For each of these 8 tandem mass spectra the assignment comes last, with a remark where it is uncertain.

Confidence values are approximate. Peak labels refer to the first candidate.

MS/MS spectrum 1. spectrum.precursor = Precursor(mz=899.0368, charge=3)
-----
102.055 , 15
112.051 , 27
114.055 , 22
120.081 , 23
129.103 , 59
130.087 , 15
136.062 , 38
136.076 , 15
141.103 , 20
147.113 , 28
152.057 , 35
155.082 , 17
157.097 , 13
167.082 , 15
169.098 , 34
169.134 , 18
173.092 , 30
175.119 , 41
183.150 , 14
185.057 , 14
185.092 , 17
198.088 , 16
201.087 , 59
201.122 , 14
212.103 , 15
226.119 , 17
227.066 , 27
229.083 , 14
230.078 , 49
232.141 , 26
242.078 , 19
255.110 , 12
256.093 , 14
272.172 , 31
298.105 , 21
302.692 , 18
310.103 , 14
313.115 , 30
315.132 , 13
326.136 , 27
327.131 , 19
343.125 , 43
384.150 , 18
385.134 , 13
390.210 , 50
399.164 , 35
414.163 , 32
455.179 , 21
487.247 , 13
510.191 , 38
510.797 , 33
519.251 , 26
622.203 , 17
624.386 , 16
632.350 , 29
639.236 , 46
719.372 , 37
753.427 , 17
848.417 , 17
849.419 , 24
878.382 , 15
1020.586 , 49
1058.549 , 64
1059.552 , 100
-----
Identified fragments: 102.055 -> immonium E, 114.055 -> b1, 129.103 -> y1-H2O, 130.087 -> y1-NH3, 147.113 -> y1, 201.087 -> a2, 229.083 -> b2, 315.132 -> a3, 343.125 -> b3, 414.163 -> b4, 510.797 -> y9++, 624.386 -> y5, 639.236 -> b6-H2O, 753.427 -> y6, 1020.586 -> y9
Candidates: {"(ac)-ADNAENGS(ph)GNAGS(ph)DAAAPAVEHLNIK": 0.90}
Modifications: acetylation on the N-terminus, phosphorylation on S8 and phosphorylation on S13
Monoisotopic mass: 2694.0960 Da
Bond coverage: 8 of 25
Organism: Neurospora crassa

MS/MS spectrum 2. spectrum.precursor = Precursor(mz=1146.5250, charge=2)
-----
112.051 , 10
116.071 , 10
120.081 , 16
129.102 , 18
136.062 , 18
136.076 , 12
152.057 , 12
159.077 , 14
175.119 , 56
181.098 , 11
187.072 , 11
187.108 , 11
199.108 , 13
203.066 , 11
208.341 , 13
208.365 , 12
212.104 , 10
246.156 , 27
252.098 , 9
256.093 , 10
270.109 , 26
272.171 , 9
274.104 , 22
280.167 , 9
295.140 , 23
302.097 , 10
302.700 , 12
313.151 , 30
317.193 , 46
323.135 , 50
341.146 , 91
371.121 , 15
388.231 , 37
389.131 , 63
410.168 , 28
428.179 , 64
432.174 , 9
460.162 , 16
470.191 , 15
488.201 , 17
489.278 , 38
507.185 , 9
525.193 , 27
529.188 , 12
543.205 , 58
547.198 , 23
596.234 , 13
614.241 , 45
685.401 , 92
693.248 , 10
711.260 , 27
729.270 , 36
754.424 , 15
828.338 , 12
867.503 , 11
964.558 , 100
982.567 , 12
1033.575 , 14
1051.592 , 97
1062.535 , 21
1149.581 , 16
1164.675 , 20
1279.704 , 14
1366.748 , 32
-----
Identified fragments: 159.077 -> int. AS, 175.119 -> y1, 187.072 -> int. DA, 187.108 -> int. VS, 203.066 -> int. SD, 246.156 -> y2, 252.098 -> b3-H2O, 256.093 -> int. ASD-H2O, 270.109 -> b3, 274.104 -> int. ASD, 302.097 -> int. DAD, 313.151 -> a4, 317.193 -> y3, 323.135 -> b4-H2O, 341.146 -> b4, 388.231 -> y4, 389.131 -> int. SDAD, 410.168 -> b5-H2O, 428.179 -> b5, 489.278 -> y5, 525.193 -> b6-H2O, 543.205 -> b6, 596.234 -> b7-H2O, 614.241 -> b7, 685.401 -> y7, 711.260 -> b8-H2O, 729.270 -> b8, 754.424 -> y8-H3PO4, 828.338 -> b9, 867.503 -> y9-H3PO4, 964.558 -> y10-H3PO4, 1051.592 -> y11-H3PO4, 1062.535 -> y10, 1164.675 -> y12-H3PO4, 1279.704 -> y13-H3PO4
Candidates: {"(pyro)-QASASDADVSDISPLS(ph)PVTAAAR": 0.99}
Modifications: cyclisation to pyroglutamate on the N-terminus and phosphorylation on S16
Monoisotopic mass: 2291.0319 Da
Bond coverage: 14 of 22
Organism: Neurospora crassa

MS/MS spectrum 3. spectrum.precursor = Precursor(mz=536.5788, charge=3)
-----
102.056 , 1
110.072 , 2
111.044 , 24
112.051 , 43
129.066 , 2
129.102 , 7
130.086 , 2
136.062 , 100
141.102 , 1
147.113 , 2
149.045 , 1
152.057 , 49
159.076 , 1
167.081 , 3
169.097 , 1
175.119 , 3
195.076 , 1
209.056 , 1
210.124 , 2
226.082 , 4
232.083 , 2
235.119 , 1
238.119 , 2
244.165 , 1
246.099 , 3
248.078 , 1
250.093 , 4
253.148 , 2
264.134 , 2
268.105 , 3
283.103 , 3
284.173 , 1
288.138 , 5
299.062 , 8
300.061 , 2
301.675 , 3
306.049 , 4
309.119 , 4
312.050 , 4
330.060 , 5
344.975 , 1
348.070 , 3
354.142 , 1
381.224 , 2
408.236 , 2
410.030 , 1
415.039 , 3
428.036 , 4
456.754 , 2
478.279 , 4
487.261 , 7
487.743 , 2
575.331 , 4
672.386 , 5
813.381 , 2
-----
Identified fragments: 102.056 -> a1, 110.072 -> immonium H, 129.102 -> y1-H2O, 130.086 -> y1-NH3, 147.113 -> y1, 226.082 -> b2-H2O, 283.103 -> b3-H2O, 284.173 -> y2, 354.142 -> b4-H2O, 381.224 -> y3, 478.279 -> y4, 575.331 -> y5, 672.386 -> y6
Candidates: {"ENGAASAAS(ph)PPPPPHK": 0.80, "ENGAAS(ph)AASPPPPPHK": 0.10}
The doubt is over which residue is modified.
Organism: Neurospora crassa

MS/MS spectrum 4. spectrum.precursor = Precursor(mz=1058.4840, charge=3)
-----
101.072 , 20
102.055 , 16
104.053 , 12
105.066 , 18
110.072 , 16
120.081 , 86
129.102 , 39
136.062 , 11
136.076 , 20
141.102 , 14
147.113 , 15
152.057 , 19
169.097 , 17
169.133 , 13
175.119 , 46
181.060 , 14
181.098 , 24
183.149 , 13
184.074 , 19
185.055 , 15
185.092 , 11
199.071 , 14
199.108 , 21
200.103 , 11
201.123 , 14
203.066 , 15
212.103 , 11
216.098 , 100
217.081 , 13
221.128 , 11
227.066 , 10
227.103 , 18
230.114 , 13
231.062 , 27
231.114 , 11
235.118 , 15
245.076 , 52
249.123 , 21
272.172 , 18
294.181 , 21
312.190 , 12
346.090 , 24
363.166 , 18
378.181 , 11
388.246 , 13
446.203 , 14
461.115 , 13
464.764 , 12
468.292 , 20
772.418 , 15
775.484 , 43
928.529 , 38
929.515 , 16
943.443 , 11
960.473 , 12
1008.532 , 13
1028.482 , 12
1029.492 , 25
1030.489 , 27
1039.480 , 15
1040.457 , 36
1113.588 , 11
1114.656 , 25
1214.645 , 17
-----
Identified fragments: 102.055 -> immonium E, 104.053 -> immonium M, 175.119 -> y1, 203.066 -> a2, 231.062 -> b2, 346.090 -> b3, 464.764 -> y9++, 928.529 -> y9, 1113.588 -> y11, 1214.645 -> y12
Candidates: {"DDDSDS(ph)MTSSSVELPTIVTNAPEAASGLKR": 0.15, "DDDSDSMTSSSVELPT(ph)IVTNAPEAASGLKR": 0.15, "DDDSDSMTS(ph)SSVELPTIVTNAPEAASGLKR": 0.10, "DDDSDSMT(ph)SSSVELPTIVTNAPEAASGLKR": 0.05}
The doubt is over which residue is modified.

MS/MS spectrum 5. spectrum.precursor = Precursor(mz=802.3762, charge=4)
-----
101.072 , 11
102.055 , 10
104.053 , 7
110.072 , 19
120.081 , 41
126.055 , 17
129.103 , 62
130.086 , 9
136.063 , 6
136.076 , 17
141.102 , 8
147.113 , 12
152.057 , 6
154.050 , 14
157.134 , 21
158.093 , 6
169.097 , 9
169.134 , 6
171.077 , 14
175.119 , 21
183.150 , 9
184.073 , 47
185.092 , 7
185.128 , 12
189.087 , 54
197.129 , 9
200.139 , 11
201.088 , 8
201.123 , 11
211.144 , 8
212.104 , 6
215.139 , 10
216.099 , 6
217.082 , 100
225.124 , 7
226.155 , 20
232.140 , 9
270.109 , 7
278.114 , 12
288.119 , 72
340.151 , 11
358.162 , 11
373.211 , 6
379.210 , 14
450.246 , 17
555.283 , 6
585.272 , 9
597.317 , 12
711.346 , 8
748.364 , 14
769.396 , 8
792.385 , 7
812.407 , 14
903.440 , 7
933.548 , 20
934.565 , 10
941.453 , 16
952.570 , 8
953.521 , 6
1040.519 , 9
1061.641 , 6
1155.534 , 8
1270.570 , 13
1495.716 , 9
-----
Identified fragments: 102.055 -> immonium E, 104.053 -> immonium M, 120.081 -> immonium F, 157.134 -> int. AI-CO, 158.093 -> y1-NH3, 175.119 -> y1, 183.150 -> int. PL-CO, 185.092 -> int. SP, 185.128 -> int. AI, 189.087 -> a2, 201.088 -> int. EA, 201.123 -> int. LS, 211.144 -> int. PL, 216.099 -> int. TN, 217.082 -> b2, 226.155 -> int. PK, 232.140 -> y2, 270.109 -> b3-H2O, 288.119 -> b3, 379.210 -> y3, 450.246 -> y4, 597.317 -> y5, 748.364 -> y13++, 812.407 -> y7, 941.453 -> y8, 1040.519 -> y9, 1155.534 -> y10, 1270.570 -> y11, 1495.716 -> y13
Candidates: {"SEAIASSRNS(ph)PLSMLSPKDDVETNFAFGR": 0.65, "SEAIAS(ph)SRNSPLSMLSPKDDVETNFAFGR": 0.10, "SEAIASS(ph)RNSPLSMLSPKDDVETNFAFGR": 0.10, "SEAIASSRNSPLSMLS(ph)PKDDVETNFAFGR": 0.05}
The doubt is over which residue is modified.
Organism: Neurospora crassa

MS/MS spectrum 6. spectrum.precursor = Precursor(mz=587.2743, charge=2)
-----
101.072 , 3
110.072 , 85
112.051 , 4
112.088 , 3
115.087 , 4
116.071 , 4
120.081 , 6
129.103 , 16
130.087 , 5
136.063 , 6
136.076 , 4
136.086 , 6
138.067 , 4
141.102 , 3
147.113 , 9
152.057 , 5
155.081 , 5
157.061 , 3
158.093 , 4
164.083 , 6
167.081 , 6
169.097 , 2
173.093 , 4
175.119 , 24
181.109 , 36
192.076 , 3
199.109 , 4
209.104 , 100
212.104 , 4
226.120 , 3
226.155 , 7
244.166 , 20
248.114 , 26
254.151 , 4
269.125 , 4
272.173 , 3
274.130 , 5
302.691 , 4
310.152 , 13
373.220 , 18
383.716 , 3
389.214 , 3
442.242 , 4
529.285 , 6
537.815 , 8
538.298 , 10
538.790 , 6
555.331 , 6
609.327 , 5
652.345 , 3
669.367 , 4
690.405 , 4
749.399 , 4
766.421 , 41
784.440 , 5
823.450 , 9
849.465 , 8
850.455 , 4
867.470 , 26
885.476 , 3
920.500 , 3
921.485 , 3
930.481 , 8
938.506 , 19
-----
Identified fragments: 110.072 -> immonium H, 112.088 -> immonium R-NH3, 155.081 -> int. AT-H2O, 158.093 -> y1-NH3, 173.093 -> int. AT, 175.119 -> y1, 181.109 -> a2, 199.109 -> int. TP, 209.104 -> b2, 212.104 -> int. PN, 310.152 -> b3, 373.220 -> y3, 383.716 -> y7-H3PO4++, 442.242 -> y4-H3PO4, 555.331 -> y5-H3PO4, 669.367 -> y6-H3PO4, 766.421 -> y7-H3PO4, 867.470 -> y8-H3PO4, 938.506 -> y9-H3PO4
Candidates: {"HATPNLS(ph)PTR": 0.99}
Modifications: phosphorylation on S7
Monoisotopic mass: 1172.5339 Da
Bond coverage: 4 of 9
Organism: Neurospora crassa

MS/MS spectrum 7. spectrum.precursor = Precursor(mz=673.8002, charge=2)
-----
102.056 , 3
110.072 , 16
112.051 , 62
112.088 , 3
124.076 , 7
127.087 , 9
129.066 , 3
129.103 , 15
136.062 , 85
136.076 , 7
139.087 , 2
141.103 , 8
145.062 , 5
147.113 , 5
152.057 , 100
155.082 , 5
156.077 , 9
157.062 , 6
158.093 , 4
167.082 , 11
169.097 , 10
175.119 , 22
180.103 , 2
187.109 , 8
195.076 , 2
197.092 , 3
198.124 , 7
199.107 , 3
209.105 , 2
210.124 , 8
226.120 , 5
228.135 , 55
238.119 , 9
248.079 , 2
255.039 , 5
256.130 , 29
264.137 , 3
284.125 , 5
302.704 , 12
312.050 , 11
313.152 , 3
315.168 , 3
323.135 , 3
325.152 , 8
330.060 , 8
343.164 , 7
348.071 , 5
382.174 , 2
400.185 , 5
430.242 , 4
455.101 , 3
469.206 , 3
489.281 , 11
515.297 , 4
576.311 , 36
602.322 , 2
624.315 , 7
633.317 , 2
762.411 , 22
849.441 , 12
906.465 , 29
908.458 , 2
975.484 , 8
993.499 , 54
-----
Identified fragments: 112.088 -> immonium R-NH3, 157.062 -> b2-H3PO4, 158.093 -> y1-NH3, 175.119 -> y1, 255.039 -> b2, 256.130 -> b3-H3PO4, 315.168 -> int. GSGL, 343.164 -> b4-H3PO4, 400.185 -> b5-H3PO4, 489.281 -> y5, 576.311 -> y6, 762.411 -> y8, 849.441 -> y9, 906.465 -> y10, 975.484 -> y11-H2O, 993.499 -> y11
Candidates: {"SS(ph)VSGSSVSGSGLR": 0.55, "S(ph)SVSGSSVSGSGLR": 0.45}
The doubt is over which residue is modified.
Organism: Neurospora crassa

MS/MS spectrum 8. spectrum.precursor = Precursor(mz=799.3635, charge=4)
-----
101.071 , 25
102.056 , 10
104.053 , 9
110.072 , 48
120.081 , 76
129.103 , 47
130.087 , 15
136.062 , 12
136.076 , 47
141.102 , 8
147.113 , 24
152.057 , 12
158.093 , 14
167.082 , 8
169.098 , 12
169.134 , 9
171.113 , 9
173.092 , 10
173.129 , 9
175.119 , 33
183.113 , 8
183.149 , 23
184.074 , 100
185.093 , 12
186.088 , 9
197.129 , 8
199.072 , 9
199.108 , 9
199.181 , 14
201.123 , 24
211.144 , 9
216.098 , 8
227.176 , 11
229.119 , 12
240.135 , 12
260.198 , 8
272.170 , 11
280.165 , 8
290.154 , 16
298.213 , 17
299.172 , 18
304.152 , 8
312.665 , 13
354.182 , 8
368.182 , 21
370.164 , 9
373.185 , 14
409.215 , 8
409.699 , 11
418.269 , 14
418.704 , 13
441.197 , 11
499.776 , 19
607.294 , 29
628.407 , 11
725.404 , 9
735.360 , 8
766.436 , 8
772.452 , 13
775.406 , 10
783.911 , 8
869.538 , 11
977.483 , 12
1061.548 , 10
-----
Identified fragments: 101.071 -> immonium Q, 102.056 -> immonium E, 110.072 -> immonium H, 120.081 -> immonium F, 129.103 -> y1-H2O, 130.087 -> y1-NH3, 136.076 -> immonium Y, 147.113 -> y1, 201.123 -> y4-NH3++, 216.098 -> int. GTG, 260.198 -> y2, 304.152 -> b5++, 368.182 -> b6++, 373.185 -> b3, 409.699 -> b7-H2O++, 418.269 -> y4, 418.704 -> b7++, 607.294 -> b5, 628.407 -> y6, 735.360 -> b6, 977.483 -> y19-H3PO4++
Candidates: {"SREPHQTYGSLSTFHGTGAFGT(ph)S(ph)PISALK": 0.25, "SREPHQTYGSLS(ph)TFHGTGAFGTS(ph)PISALK": 0.10, "SREPHQTYGSLSTFHGT(ph)GAFGTS(ph)PISALK": 0.05, "SREPHQTYGSLST(ph)FHGTGAFGTS(ph)PISALK": 0.05}
The doubt is over which residue is modified.

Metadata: This sample is of Neurospora crassa origin. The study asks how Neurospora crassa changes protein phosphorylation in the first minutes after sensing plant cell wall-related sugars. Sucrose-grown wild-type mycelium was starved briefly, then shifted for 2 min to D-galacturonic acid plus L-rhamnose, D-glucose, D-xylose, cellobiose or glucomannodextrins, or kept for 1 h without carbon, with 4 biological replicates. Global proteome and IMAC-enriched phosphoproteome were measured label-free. Proteolysis: trypsin. Run on Q Exactive.